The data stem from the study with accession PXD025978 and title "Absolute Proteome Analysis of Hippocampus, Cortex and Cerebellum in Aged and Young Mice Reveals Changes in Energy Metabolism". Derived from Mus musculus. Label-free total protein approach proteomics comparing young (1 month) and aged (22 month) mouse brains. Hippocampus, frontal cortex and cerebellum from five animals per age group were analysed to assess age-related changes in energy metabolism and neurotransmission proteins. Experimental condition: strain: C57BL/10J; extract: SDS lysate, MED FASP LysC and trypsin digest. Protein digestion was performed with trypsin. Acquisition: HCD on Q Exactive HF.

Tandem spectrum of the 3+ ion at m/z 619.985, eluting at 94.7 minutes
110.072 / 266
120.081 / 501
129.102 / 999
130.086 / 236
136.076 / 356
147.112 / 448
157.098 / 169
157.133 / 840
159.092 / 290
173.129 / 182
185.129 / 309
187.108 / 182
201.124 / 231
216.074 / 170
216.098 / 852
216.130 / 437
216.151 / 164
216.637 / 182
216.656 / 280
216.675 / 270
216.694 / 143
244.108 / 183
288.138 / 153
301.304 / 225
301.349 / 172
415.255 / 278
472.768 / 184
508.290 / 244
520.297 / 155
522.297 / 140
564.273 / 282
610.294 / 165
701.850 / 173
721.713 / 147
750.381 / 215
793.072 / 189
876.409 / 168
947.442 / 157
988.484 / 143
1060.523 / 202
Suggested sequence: AICAGPTALLAHEVGFGCK
Estimated probability: 90%
Competing matches: none
Monoisotopic mass: 1856.9277 Da; Intensity explained: 42%; Bonds covered: 8 of 18; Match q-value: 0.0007; Protein match: Parkinson disease protein 7 homolog (Park7, Q99LX0); Protein's organism: Mus musculus; Order not fixed by the main ion series: A1-I2, G5-L9, H12-E13, V14-C18
Peak assignments:
| m/z | ion |
|---|---|
| 129.102 | y1-H2O |
| 157.133 | a2 |
| 120.081 | F immonium |
| 147.112 | y1 |
| 185.129 | b2 |
| 110.072 | H immonium |
| 130.086 | y1-NH3 |
| 750.381 | y15++ |
| 1060.523 | y10 |
| 876.409 | y8 |
| 610.294 | y6 |
| 947.442 | y9 |
| 288.138 | b3 |